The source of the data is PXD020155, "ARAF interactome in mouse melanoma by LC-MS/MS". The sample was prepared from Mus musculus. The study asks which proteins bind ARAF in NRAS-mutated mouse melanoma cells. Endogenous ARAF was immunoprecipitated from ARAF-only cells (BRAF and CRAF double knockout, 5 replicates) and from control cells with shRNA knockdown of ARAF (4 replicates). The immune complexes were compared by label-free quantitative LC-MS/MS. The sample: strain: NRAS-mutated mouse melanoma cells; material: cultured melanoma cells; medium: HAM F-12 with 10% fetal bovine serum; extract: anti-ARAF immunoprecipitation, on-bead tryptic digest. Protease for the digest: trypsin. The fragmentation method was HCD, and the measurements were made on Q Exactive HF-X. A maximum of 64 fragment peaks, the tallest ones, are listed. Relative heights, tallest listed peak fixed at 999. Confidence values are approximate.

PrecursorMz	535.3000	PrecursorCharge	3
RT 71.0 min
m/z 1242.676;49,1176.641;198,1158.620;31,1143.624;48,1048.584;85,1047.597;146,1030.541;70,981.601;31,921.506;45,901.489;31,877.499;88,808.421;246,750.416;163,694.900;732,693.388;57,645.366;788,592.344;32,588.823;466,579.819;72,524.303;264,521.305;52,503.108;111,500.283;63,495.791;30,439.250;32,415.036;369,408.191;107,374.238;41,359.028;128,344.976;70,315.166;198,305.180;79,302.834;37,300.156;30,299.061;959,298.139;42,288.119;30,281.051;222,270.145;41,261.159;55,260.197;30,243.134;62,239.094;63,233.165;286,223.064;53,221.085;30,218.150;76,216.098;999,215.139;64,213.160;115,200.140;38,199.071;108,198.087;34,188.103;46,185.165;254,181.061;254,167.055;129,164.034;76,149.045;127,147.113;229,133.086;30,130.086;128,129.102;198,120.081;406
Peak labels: 147.113: y(1), 218.150: y(2), 305.180: y(3), 408.191: y(4), 877.499: y(8), 439.250: y(8)++, 495.791: y(9)++, 1047.597: y(10), 524.303: y(10)++, 1176.641: y(11), 588.823: y(11)++, 645.366: y(12)++, 694.900: y(13)++, 216.098: b(2), 315.166: b(3), 129.102: y(1)-H2O, 130.086: y(1)-NH3, 200.140: y(2)-H2O, 1158.620: y(11)-H2O, 579.819: y(11)-H2O++, 750.416: y(14)-NH3++, 198.087: b(2)-H2O, 199.071: b(2)-NH3, 298.139: b(3)-NH3, 188.103: a(2), 185.165: int VI-CO, 213.160: int VI, 215.139: int IE-CO, 243.134: int IE, 300.156: int IEG
Peptide: SQVIEGISRLICSAK (prob. 99%)
Calculated monoisotopic mass: 1602.8763 Da | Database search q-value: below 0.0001 | From protein: Phosphofurin acidic cluster sorting protein 1 (Pacs1, Q8K212) | Species: Mus musculus | Observed mass: 1602.878 Da | Order not shown by the fragments: S1-Q2, S8-I11
Another precursor seems to contribute: FLDTAFNLK (2+), giving 260.197: y(2), 261.159: b(2), 374.238: y(3), 521.305: y(4), 592.344: y(5), 693.388: y(6), 808.421: y(7), 921.506: y(8)